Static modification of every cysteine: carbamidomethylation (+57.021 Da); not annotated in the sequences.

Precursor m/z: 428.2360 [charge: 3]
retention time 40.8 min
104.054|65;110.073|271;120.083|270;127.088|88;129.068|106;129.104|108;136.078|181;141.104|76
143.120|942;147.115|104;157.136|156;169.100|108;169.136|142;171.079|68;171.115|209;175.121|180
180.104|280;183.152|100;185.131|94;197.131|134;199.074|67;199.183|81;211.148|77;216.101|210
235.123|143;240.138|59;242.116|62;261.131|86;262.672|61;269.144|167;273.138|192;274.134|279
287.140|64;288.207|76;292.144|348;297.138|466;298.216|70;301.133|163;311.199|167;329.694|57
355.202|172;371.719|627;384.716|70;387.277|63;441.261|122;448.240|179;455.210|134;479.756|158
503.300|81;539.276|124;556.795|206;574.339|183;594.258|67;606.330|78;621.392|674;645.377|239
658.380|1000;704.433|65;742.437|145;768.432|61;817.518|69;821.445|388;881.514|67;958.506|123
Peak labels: y1 +R at 175.121; y2 +L at 288.207; y3 +C at 448.240; y5 +PI at 658.380; y5^2 at 329.694; y6 +Y at 821.445; y7 +H at 958.506; y7^2 at 479.756; y9^2 +GP at 556.795; y10^2 +V at 606.330; b2 +AV at 171.115; a2 at 143.120; int GPH at 292.144; int GPHY at 455.210; immonium H at 110.073; immonium Y at 136.078
Ranking:
  AVGPHYPICLR (99%)
Error: +16.3 ppm
Backbone bonds with an ion: 8 of 10
Observed mass: 1281.686 Da

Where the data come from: Conditions of this sample: material: bacterial cells; medium: meat simulation medium; time: exponential growth phase. Proteolytic enzyme: trypsin. Fragmentation by HCD; spectra measured on Q Exactive HF-X.